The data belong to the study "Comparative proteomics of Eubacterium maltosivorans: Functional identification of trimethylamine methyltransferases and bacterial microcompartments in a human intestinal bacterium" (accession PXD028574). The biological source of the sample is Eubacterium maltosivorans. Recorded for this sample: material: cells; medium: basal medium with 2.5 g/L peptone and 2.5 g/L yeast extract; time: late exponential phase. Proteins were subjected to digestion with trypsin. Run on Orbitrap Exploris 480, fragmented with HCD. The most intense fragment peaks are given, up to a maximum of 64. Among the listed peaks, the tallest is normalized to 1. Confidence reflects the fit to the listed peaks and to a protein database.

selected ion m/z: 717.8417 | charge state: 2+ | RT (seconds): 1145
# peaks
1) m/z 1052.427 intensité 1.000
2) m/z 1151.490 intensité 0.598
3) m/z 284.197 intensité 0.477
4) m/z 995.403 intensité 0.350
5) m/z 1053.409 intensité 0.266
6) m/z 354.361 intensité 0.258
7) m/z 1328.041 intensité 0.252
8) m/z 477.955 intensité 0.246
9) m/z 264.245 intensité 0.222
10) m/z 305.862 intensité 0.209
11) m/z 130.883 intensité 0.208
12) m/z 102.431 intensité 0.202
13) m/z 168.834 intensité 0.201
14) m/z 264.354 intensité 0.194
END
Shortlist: {"VAIVGGGNTAMDACR": "60%"}
Neutral mass: 1433.669 Da
Peak labels:
| m/z | ion |
|---|---|
| 995.403 | y10 |
| 1052.427 | y11 |
| 1151.490 | y12 |
| 284.197 | b3 |